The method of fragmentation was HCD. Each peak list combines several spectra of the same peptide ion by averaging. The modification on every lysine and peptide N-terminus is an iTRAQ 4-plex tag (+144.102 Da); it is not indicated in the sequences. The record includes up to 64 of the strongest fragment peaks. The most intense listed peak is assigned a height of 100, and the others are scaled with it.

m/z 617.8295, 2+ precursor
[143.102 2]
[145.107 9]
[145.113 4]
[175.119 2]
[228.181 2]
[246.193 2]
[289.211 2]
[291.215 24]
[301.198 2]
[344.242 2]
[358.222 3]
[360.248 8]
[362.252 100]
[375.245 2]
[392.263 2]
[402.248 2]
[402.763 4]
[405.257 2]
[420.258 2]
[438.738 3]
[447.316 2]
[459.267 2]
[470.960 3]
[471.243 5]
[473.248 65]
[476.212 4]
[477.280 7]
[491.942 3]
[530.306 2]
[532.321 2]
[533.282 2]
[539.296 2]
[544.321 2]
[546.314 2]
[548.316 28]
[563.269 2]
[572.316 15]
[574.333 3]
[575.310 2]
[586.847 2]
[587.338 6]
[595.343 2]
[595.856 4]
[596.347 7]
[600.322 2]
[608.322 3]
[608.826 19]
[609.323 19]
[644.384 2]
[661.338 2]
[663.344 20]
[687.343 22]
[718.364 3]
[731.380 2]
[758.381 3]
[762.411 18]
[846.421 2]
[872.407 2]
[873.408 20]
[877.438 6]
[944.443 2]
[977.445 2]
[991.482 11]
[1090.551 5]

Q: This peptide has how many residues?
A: 9 amino acid residues.

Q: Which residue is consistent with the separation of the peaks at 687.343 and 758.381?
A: The two peaks differ by 71.038; this matches alanine (A), residue mass 71.037.

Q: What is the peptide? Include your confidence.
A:
1. VNDVDADAK [0.99]

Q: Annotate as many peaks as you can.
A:
291.215,y1
362.252,y2
477.280,y3
548.316,y4
663.344,y5
762.411,y6
877.438,y7
991.482,y8
358.222,b2
473.248,b3
572.316,b4
687.343,b5
758.381,b6
873.408,b7
944.443,b8
344.242,y2-H2O
459.267,y3-H2O
530.306,y4-H2O
544.321,a4
608.826,prec-H2O 2+
609.323,prec-NH3 2+
145.107,cleaved tag

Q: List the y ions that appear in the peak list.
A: y1, y2, y3, y4, y5, y6, y7 and y8.

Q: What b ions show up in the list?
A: b2, b3, b4, b5, b6, b7 and b8.

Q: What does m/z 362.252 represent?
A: m/z 362.252, ion y2, the last 2 residues (AK), charge 1+.